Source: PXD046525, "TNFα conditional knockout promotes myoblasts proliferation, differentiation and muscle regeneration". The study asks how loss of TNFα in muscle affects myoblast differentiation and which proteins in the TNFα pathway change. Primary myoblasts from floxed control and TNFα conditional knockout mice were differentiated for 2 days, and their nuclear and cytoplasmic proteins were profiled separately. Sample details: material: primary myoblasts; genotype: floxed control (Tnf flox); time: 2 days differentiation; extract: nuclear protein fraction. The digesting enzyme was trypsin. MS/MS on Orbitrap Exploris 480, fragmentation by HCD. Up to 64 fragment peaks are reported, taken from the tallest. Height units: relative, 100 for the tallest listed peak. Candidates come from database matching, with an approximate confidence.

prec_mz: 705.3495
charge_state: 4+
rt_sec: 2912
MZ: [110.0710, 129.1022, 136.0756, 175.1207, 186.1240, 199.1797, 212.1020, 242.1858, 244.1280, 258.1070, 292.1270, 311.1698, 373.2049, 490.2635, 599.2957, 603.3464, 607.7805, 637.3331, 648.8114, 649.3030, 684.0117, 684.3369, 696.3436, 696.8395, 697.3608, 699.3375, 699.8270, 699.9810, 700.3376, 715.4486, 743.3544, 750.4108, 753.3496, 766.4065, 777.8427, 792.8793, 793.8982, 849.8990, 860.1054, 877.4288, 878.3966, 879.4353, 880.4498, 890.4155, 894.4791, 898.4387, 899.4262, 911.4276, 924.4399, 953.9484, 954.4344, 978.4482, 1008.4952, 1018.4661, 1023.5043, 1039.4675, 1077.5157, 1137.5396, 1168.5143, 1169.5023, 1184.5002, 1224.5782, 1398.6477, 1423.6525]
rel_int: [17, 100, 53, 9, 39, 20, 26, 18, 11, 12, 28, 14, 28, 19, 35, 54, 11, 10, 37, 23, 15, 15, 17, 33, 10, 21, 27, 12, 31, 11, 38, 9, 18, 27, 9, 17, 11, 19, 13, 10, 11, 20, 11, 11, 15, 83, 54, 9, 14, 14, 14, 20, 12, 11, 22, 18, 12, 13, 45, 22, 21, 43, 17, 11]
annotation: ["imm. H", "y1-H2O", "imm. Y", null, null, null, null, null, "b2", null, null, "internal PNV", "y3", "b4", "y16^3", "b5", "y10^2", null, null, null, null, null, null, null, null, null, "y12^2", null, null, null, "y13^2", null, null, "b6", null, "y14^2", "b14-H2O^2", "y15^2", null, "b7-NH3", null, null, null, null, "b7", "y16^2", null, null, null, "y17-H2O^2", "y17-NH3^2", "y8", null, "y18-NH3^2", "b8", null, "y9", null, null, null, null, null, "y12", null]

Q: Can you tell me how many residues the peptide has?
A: 24 amino acid residues.

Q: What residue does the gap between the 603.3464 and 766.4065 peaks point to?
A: Taking the difference yields 163.0601, in agreement with tyrosine (Y), residue mass 163.0633.

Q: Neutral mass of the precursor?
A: 2817.369 Da, which is the difference m/z − 1.00728 multiplied by 4.

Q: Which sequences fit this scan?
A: KDFVIYQEPNVSPSHVTENNFPEK
Confidence in the match: 99%

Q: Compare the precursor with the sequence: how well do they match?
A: Calculation gives m/z 705.3475, hence an error of +2.8 ppm.

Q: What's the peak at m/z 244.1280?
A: Ion: b2. m/z: 244.1280. Corresponds to the first 2 residues (KD), charge 1+.